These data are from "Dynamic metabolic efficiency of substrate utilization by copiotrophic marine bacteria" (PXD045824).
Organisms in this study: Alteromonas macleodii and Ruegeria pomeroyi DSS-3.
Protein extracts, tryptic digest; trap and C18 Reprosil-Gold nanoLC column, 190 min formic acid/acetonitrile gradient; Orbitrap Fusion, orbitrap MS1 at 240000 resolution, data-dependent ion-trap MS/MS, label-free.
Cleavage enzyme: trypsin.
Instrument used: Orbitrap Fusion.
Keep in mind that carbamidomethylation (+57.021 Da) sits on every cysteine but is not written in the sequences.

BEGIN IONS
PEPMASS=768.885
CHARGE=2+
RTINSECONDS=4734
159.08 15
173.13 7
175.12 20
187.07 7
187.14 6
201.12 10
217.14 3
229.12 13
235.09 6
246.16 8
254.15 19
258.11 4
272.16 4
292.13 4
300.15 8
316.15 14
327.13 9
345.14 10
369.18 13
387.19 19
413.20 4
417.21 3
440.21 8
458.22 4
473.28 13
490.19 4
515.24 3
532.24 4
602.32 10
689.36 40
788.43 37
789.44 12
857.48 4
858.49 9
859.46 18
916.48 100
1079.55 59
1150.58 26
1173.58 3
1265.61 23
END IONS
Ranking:
1. ASLDAYGAVSEQVAR: 99%
Formula: C65H105N19O24; Matched intensity: 89%; Protein: Competence/damage-inducible protein CinA domain protein (SPO2092, Q5LRN3); Position in protein: 63-77; Species: Ruegeria pomeroyi; Observed mass: 1535.755 Da; Residues whose order the peaks leave open: A1-S2, Q12-V13
Labelled peaks:
159.08,b2
173.13,int(SL-CO)
175.12,y1
187.07,int(DA)
201.12,int(SL)
229.12,int(LD)
246.16,y2
254.15,b3-H2O
258.11,int(EQ)
272.16,b3
292.13,int(AYG)
300.15,int(LDA)
316.15,int(SLD)
327.13,int(SEQ-H2O)
345.14,int(SEQ)
369.18,b4-H2O
387.19,b4
440.21,b5-H2O
458.22,b5
473.28,y4
602.32,y5
689.36,y6
788.43,y7
859.46,y8
916.48,y9
1079.55,y10
1150.58,y11
1265.61,y12